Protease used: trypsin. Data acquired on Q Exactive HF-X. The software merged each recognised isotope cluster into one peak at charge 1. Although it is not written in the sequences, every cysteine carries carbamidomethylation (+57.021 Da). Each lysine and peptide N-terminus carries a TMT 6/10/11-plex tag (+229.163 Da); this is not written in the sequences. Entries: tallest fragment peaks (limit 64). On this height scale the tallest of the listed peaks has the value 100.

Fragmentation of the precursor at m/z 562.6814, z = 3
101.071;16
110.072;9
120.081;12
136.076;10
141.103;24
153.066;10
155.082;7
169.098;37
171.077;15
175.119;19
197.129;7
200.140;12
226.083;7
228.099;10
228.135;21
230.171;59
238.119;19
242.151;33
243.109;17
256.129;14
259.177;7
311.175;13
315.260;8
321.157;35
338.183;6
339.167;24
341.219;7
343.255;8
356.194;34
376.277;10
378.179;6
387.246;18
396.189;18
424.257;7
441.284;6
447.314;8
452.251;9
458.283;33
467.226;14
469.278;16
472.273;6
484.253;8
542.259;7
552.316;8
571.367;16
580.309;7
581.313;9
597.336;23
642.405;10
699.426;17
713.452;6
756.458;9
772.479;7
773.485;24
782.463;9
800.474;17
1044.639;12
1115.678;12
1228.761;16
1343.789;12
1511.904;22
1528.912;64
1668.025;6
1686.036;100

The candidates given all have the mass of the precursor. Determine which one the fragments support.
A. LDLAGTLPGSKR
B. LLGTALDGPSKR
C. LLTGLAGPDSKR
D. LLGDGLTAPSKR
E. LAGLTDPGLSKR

It is A, LDLAGTLPGSKR.

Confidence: 99%
Peak annotations: 175.119 [y1 +R], 773.485 [y5], 387.246 [y5++], 1044.639 [y8 +GTL], 1115.678 [y9 +A], 1228.761 [y10 +L], 1343.789 [y11 +D], 343.255 [b1 +L], 458.283 [b2 +D], 571.367 [b3 +L], 642.405 [b4 +A], 699.426 [b5 +G], 800.474 [b6 +T], 782.463 [b6-H2O], 315.260 [a1], 772.479 [a6], 1686.036 [precursor], 242.151 [internal LAG], 230.171 [tag ion]